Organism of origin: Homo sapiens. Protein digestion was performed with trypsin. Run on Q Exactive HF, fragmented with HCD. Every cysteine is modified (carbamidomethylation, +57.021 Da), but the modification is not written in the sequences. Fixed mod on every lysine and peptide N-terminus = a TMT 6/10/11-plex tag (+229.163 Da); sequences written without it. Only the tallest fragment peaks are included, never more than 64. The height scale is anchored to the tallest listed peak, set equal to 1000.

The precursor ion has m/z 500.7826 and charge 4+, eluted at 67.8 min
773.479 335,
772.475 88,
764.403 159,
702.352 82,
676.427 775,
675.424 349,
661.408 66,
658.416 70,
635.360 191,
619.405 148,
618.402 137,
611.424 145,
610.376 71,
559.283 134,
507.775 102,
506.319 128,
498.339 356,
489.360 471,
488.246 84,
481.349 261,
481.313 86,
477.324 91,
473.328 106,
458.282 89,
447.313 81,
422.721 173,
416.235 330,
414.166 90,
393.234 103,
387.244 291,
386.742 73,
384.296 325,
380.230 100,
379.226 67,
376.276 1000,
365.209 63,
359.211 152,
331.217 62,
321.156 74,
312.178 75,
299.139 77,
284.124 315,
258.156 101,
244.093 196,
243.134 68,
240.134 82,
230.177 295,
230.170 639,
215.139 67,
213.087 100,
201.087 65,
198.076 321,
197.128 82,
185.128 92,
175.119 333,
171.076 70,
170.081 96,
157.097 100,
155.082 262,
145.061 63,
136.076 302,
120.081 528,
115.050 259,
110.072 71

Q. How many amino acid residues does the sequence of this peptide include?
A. A total of 14 residues.

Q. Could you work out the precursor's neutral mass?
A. Neutral mass = 4 × (m/z − 1.00728) = 1999.101 Da.

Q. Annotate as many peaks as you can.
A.
y1 +K: 376.276
y2 +I: 489.360
y4 +GD: 661.408
b4(2+): 365.209
b5(2+) +D: 422.721
b7(2+) +LG: 507.775
intact tag: 230.170

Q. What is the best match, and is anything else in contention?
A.
- REVDDLGPEVGDIK | 99%

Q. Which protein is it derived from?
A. ATP-dependent RNA helicase DHX15 (DHX15, O43143), residues 371 to 384.